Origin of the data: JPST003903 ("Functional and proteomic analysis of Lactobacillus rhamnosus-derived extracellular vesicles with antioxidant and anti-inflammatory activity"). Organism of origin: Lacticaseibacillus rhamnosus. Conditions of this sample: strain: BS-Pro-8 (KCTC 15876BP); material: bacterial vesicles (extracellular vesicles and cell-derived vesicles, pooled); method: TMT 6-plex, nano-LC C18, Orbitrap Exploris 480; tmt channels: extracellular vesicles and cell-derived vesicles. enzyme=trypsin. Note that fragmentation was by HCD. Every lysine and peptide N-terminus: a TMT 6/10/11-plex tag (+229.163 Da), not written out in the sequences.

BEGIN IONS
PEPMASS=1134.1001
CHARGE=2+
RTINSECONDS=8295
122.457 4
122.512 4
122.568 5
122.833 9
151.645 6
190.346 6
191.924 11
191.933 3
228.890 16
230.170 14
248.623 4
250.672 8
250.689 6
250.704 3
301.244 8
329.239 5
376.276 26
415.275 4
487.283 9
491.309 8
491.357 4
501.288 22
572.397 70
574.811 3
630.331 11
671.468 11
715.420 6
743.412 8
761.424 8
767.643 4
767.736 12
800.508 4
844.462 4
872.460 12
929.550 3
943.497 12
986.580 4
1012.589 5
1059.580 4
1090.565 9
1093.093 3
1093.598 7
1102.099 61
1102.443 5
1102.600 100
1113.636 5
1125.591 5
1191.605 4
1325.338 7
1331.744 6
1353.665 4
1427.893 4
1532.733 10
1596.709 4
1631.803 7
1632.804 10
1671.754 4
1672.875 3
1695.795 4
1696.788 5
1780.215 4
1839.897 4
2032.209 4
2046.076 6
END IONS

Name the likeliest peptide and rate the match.
* VGDEIEAFTM(ox)EEVPVK: very strong

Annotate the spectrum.
230.170 is tag ion | 301.244 is a1 | 329.239 is b1 | 376.276 is y1 | 501.288 is b3 | 572.397 is y3 | 630.331 is b4 | 671.468 is y4 | 715.420 is a5 | 743.412 is b5 | 800.508 is y5 | 844.462 is a6 | 872.460 is b6 | 929.550 is y6 | 943.497 is b7 | 1012.589 is y7-CH4SO | 1090.565 is b8 | 1102.099 is prec-CH4SO^2 | 1102.600 is prec-CH4SO^2 isotope | 1113.636 is y8-CH4SO | 1125.591 is prec-NH3^2 | 1191.605 is b9 | 1331.744 is y10-CH4SO | 1532.733 is b12-CH4SO | 1596.709 is b12 | 1631.803 is b13-CH4SO | 1632.804 is b13-CH4SO isotope | 1695.795 is b13 | 1696.788 is b13 isotope

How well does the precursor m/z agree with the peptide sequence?
m/z calculated: 1134.0977. Resulting error: +2.1 ppm.

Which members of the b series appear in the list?
b1, b3, b4, b5, b6, b7, b8, b9, b12 and b13.